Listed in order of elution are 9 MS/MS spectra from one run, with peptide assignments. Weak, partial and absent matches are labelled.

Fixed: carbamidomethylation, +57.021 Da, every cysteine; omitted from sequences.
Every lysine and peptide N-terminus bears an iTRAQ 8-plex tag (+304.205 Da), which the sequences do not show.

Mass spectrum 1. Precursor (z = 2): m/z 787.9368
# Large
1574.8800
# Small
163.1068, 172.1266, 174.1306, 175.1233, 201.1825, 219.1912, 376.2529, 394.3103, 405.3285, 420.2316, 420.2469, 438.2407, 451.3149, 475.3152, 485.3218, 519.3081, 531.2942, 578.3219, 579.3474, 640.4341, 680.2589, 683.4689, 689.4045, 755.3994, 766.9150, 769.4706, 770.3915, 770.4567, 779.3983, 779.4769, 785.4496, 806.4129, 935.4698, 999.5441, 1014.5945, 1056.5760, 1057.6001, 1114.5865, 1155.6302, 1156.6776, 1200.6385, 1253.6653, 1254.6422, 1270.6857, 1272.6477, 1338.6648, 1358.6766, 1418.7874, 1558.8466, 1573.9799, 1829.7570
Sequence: DVSAEEIVRPR
Match confidence: 0.90
Mods: only the fixed ones
Monoisotopic mass: 1573.8731 Da
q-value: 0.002
Precursor neutral mass: 1573.859 Da
Fragment matches:
* 420.2469 = b1+
* 519.3081 = b2+
* 578.3219 = y10++
* 640.4341 = y5+
* 769.4706 = y6+
* 806.4129 = b5+
* 935.4698 = b6+
* 1056.5760 = y9+
* 1155.6302 = y10+
* 1574.8800 = precursor+

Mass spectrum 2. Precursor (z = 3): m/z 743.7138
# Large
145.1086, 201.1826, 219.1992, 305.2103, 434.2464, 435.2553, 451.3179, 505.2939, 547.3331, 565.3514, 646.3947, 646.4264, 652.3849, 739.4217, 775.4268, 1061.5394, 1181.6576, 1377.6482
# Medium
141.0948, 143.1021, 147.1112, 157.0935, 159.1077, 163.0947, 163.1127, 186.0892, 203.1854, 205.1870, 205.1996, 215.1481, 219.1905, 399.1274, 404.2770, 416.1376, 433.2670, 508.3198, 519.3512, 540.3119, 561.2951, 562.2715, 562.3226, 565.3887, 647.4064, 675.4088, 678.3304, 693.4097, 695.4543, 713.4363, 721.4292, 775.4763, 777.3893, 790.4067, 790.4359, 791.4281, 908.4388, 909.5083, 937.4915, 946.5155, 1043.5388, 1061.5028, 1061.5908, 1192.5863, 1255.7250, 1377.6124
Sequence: ELVEGNDMQGLSSGGK
Match confidence: 0.99
Mods: only the fixed ones
Monoisotopic mass: 2228.1568 Da
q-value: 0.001
Protein's organism: Arachis hypogaea
Precursor neutral mass: 2228.120 Da
Fragment matches:
* 305.2103 = intact tag
* 416.1376 = int(EGND)
* 451.3179 = y1+
* 519.3512 = a2+
* 547.3331 = b2+
* 565.3514 = y3+
* 652.3849 = y4+
* 739.4217 = y5+
* 946.5155 = b6+
* 1043.5388 = b7-H2O+
* 1061.5394 = b7+
* 1192.5863 = b8+
* 1377.6482 = b10+

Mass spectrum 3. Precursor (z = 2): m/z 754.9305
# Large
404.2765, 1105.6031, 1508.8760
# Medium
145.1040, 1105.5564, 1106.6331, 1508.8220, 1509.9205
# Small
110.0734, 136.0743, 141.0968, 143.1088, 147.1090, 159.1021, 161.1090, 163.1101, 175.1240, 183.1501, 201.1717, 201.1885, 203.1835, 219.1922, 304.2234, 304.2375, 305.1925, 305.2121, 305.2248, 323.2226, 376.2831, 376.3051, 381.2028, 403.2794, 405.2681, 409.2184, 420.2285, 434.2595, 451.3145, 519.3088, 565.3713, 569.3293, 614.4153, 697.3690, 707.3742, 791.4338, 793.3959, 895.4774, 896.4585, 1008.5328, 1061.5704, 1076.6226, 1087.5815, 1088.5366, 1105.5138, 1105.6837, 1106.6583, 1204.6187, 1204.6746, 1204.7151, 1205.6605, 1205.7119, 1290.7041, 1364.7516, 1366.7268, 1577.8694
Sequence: VPISTGLQYAR
Match confidence: 0.95
Mods: only the fixed ones
Monoisotopic mass: 1507.8665 Da
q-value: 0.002
Protein's organism: Arachis hypogaea
Precursor neutral mass: 1507.846 Da
Fragment matches:
* 136.0743 = Y immonium
* 305.2121 = intact tag
* 376.2831 = a1+
* 404.2765 = b1+
* 409.2184 = y3+
* 569.3293 = int(PISTGL)
* 614.4153 = b3+
* 707.3742 = y6+
* 895.4774 = y8+
* 1008.5328 = y9+
* 1087.5815 = y10-H2O+
* 1105.6031 = y10+
* 1508.8760 = precursor+

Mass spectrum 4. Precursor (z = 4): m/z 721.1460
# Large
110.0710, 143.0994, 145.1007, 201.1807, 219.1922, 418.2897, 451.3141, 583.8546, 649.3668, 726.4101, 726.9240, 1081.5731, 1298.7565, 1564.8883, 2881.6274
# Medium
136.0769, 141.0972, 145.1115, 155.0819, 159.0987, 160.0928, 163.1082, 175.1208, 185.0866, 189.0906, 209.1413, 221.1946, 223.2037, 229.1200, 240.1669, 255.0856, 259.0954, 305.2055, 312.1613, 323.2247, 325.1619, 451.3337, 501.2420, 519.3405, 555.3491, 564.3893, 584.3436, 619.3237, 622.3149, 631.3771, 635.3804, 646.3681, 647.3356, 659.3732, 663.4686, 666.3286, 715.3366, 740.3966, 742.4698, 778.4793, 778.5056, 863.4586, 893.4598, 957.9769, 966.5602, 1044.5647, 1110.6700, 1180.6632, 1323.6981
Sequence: KGPAFGMPGIHVDGMDVLK
Match confidence: 0.99
Mods: only the fixed ones
Monoisotopic mass: 2880.6122 Da
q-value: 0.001
Precursor neutral mass: 2880.555 Da
Fragment matches:
* 110.0710 = H immonium
* 451.3141 = y1+
* 555.3491 = b5++
* 583.8546 = b6++
* 659.3732 = y9++
* 663.4686 = y3+
* 726.4101 = b9++
* 740.3966 = b16+++
* 778.5056 = y4+
* 966.5602 = y6+
* 1044.5647 = y17++
* 1081.5731 = y7+
* 1180.6632 = y8+
* 1564.8883 = b10+
* 2881.6274 = precursor+

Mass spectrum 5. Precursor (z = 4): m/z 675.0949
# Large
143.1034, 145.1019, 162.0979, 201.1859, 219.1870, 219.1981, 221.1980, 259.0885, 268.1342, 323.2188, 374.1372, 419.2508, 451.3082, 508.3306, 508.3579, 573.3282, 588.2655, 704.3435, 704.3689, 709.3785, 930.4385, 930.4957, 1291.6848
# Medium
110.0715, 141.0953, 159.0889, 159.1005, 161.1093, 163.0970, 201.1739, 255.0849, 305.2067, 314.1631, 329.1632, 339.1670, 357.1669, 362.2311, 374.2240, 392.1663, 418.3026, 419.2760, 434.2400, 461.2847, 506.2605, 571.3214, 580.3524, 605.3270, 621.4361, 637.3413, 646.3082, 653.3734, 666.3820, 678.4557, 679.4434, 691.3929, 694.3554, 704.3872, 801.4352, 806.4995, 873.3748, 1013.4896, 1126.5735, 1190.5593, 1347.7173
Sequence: GGPGMPEM(+15.99)LTPTSAIMGAGLGK
Match confidence: 0.60
Alternatives: GGPGMPEMLTPTSAIM(+15.99)GAGLGK (0.25)
Too few site-determining ions to place the modification firmly.
Protein's organism: Arachis hypogaea
Precursor neutral mass: 2696.350 Da
Fragment matches, taking the likeliest candidate:
* 362.2311 = b1+
* 374.1372 = int(PEM(+15.99))
* 419.2508 = b2+
* 508.3306 = y2+
* 573.3282 = b4+
* 588.2655 = int(PEM(+15.99)LT)
* 621.4361 = y3+
* 678.4557 = y4+
* 704.3689 = b5+
* 801.4352 = b6+
* 806.4995 = y6+

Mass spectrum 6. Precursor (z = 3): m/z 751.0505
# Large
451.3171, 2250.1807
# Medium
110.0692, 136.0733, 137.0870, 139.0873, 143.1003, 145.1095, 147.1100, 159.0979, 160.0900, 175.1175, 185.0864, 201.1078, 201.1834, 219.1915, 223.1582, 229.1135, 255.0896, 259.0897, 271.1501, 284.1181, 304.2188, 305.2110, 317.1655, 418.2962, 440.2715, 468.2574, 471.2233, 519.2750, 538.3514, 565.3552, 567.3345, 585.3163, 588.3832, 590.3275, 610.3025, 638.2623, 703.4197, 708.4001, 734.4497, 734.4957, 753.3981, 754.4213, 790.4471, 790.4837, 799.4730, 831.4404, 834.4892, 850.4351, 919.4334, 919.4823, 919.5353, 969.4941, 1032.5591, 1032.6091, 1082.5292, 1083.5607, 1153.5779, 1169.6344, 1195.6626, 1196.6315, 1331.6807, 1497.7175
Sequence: YVGEPMTHLESIASSAVR
Match confidence: 0.99
Mods: only the fixed ones
Monoisotopic mass: 2250.1621 Da
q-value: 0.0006
Protein's organism: Arachis hypogaea
Precursor neutral mass: 2250.130 Da
Fragment matches:
* 110.0692 = H immonium
* 136.0733 = Y immonium
* 175.1175 = y1+
* 305.2110 = intact tag
* 567.3345 = b2+
* 585.3163 = y11++
* 590.3275 = y6+
* 610.3025 = b8++
* 703.4197 = y7+
* 753.3981 = b4+
* 790.4471 = y8+
* 831.4404 = b12++
* 919.4823 = y9+
* 1032.5591 = y10+
* 1082.5292 = b7+
* 1169.6344 = y11+

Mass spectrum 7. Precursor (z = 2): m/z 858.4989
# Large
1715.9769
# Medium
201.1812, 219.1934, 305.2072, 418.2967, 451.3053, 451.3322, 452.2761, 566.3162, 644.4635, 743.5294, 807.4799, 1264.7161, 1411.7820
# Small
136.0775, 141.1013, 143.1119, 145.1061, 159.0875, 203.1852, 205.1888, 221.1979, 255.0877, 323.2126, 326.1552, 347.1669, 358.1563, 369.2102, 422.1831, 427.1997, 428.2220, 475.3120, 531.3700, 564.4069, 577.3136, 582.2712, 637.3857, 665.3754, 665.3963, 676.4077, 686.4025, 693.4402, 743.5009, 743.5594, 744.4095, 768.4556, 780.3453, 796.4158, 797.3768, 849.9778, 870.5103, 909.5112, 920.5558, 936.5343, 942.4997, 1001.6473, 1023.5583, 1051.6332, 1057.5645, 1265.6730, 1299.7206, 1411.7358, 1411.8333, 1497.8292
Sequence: FNVMLNELK
Match confidence: 0.99
Mods: only the fixed ones
Monoisotopic mass: 1714.9901 Da
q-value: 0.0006
Precursor neutral mass: 1714.983 Da
Fragment matches:
* 452.2761 = b1+
* 564.4069 = y2+
* 566.3162 = b2+
* 637.3857 = a3+
* 665.3963 = b3+
* 676.4077 = y3-NH3+
* 693.4402 = y3+
* 796.4158 = b4+
* 807.4799 = y4+
* 849.9778 = precursor-NH3++
* 909.5112 = b5+
* 920.5558 = y5+
* 1023.5583 = b6+
* 1051.6332 = y6+
* 1264.7161 = y8+
* 1265.6730 = b8+
* 1715.9769 = precursor+

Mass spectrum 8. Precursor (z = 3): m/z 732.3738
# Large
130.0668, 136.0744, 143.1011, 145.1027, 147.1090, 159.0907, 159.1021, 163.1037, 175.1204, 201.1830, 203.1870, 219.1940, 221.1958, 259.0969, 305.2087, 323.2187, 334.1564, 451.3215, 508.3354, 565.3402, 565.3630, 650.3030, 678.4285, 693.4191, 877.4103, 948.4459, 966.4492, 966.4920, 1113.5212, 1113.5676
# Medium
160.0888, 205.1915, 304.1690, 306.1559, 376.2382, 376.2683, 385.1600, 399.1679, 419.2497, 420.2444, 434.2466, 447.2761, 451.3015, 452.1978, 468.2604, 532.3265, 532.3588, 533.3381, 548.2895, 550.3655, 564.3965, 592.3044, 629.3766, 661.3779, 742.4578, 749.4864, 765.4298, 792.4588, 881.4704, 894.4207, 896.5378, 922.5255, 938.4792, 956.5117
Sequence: EGTESSAFWFALGGK
Match confidence: 0.99
Mods: only the fixed ones
Monoisotopic mass: 2194.1520 Da
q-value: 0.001
Precursor neutral mass: 2194.100 Da
Fragment matches:
* 159.0907 = W immonium
* 305.2087 = intact tag
* 434.2466 = b1+
* 451.3215 = y1+
* 508.3354 = y2+
* 565.3630 = y3+
* 678.4285 = y4+
* 749.4864 = y5+
* 877.4103 = b6-H2O+
* 881.4704 = y14++
* 896.5378 = y6+
* 948.4459 = b7-H2O+
* 966.4492 = b7+
* 1113.5212 = b8+

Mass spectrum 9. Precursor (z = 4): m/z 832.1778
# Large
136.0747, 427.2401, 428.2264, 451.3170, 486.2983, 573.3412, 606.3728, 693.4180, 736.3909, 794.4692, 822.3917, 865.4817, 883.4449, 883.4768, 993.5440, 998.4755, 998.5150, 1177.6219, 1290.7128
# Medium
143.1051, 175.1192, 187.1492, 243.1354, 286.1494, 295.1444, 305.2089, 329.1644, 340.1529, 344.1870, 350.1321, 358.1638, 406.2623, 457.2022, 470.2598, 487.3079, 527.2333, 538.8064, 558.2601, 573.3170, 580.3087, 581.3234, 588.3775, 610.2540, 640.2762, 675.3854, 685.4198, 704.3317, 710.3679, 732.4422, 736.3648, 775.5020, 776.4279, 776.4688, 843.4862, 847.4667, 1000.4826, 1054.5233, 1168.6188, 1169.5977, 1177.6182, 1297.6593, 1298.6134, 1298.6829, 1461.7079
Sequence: TLSSTAQTTIEIDSLYEGIDFYSPITR
Match confidence: 0.99
Mods: only the fixed ones
Monoisotopic mass: 3324.6920 Da
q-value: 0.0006
Precursor neutral mass: 3324.682 Da
Fragment matches:
* 136.0747 = Y immonium
* 175.1192 = y1+
* 243.1354 = int(IE)
* 340.1529 = int(EID-H2O)
* 358.1638 = int(EID)
* 406.2623 = b1+
* 486.2983 = y4+
* 573.3412 = y5+
* 588.3775 = b3-H2O+
* 606.3728 = b3+
* 675.3854 = b4-H2O+
* 693.4180 = b4+
* 736.3909 = y6+
* 794.4692 = b5+
* 822.3917 = y14-NH3++
* 847.4667 = b6-H2O+
* 865.4817 = b6+
* 883.4768 = y7+
* 993.5440 = b7+
* 998.4755 = y8+
* 1000.4826 = y17-H2O++
* 1168.6188 = y10+
* 1177.6219 = b9-H2O+
* 1290.7128 = b10-H2O+
* 1297.6593 = y11+

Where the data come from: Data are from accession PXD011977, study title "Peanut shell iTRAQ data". Sample: Arachis hypogaea. Experimental condition: run type: fraction series; material: shell; extract: high-pH reversed-phase peptide fraction; itraq channels: mixed treatment conditions. Protease used: trypsin. Instrument used: TripleTOF 5600.